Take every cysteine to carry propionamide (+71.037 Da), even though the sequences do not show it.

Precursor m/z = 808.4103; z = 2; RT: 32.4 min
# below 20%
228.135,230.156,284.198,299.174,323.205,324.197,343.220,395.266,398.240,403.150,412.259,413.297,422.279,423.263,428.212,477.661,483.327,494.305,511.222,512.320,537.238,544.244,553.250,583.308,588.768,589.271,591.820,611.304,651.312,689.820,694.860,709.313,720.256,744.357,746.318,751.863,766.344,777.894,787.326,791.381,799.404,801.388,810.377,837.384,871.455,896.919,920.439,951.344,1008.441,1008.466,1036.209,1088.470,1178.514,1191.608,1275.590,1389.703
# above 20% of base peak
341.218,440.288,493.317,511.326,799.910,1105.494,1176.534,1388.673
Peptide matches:
#1 QVLVAPGNAGTACSEK: very high, 99%
Molecular formula: C67H114N20O24S
Precursor error: +1.5 ppm
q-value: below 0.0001
Order not shown by the fragments: Q1-V2, G7-N8, T11-A12, C13-K16
Explained peaks: 537.238 (y(4)); 709.313 (y(6)); 766.344 (y(7)); 837.384 (y(8)); 1008.441 (y(10)); 1105.494 (y(11)); 553.250 (y(11)^2); 1176.534 (y(12)); 588.768 (y(12)^2); 1275.590 (y(13)); 1388.673 (y(14)); 228.135 (b(2)); 341.218 (b(3)); 440.288 (b(4)); 511.326 (b(5)); 1088.470 (y(11)-17); 544.244 (y(11)-18^2); 323.205 (b(3)-18); 324.197 (b(3)-17); 422.279 (b(4)-18); 423.263 (b(4)-17); 493.317 (b(5)-18); 494.305 (b(5)-17); 483.327 (a(5)); 799.404 (p-18^2); 799.910 (p-17^2); 284.198 (internal LVA); 589.271 (y(12)^2 iso1)

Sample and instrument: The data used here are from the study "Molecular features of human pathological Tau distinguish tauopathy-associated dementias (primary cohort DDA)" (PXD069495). The sample was obtained from Homo sapiens. Sample conditions: material: cerebral cortex; clinical group: chronic traumatic encephalopathy; extract: sarkosyl-insoluble fraction. Cleavage enzyme: trypsin. Data were collected on timsTOF Pro.